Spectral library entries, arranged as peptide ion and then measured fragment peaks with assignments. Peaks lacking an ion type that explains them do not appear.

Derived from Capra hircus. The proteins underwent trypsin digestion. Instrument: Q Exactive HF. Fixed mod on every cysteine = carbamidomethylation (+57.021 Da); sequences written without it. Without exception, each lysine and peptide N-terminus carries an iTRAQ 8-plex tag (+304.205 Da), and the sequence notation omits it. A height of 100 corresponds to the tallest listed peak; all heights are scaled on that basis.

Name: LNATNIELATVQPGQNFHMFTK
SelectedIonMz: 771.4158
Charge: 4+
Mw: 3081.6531
msms:
- [101.071, 19, "imm. Q"]
- [102.055, 15, "imm. E"]
- [110.071, 24, "imm. H"]
- [228.134, 14, "internal NI"]
- [243.135, 12, "internal IE"]
- [283.141, 16, "internal QPG"]
- [305.210, 15, "cleaved tag"]
- [397.180, 10, "internal PGQN"]
- [418.293, 32, "b1"]
- [451.315, 17, "y1"]
- [532.336, 35, "b2"]
- [552.364, 16, "y2"]
- [603.372, 32, "b3"]
- [681.310, 12, "internal PGQNFH"]
- [686.408, 15, "b4-H2O"]
- [699.429, 28, "y3"]
- [704.421, 20, "b4"]
- [747.368, 10, "y10-NH3++"]
- [755.893, 33, "y10++"]
- [810.922, 11, "y11-H2O++"]
- [811.406, 19, "y11-NH3++"]
- [818.463, 100, "b5"]
- [830.471, 27, "y4"]
- [931.548, 29, "b6"]
- [967.527, 22, "y5"]
- [1060.594, 62, "b7"]
Match probability: 0.99

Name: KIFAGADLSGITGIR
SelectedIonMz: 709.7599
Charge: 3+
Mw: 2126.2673
msms:
- [175.119, 35, "y1"]
- [369.255, 100, "b1++"]
- [425.797, 33, "b2++"]
- [446.274, 9, "y4"]
- [499.331, 21, "b3++"]
- [534.850, 11, "b4++"]
- [563.359, 10, "b5++"]
- [616.380, 10, "y6"]
- [656.389, 25, "b7++"]
- [703.410, 19, "y7"]
- [737.501, 8, "b1"]
- [816.492, 40, "y8"]
- [931.523, 9, "y9"]
- [1059.580, 23, "y11"]
- [1130.619, 18, "y12"]
- [1277.684, 22, "y13"]
- [1390.778, 11, "y14"]
- [1391.780, 17, "y14 isotope"]
Match probability: 0.99

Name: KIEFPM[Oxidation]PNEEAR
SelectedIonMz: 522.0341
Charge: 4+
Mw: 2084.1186
msms:
- [102.055, 16, "imm. E"]
- [175.119, 25, "y1"]
- [305.209, 31, "cleaved tag"]
- [369.255, 75, "b1++"]
- [425.802, 30, "b2++"]
- [490.320, 100, "b3++"]
- [563.855, 27, "b4++"]
- [715.339, 51, "y6"]
Match probability: 0.98

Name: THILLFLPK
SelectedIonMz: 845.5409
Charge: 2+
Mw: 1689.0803
msms:
- [110.072, 44, "imm. H"]
- [385.248, 22, "b4++"]
- [406.261, 19, "b1"]
- [543.319, 78, "b2"]
- [548.371, 100, "y2"]
- [628.409, 31, "a3"]
- [656.398, 52, "b3"]
- [769.480, 43, "b4"]
- [882.576, 40, "b5"]
- [1029.639, 23, "b6"]
Match probability: 0.99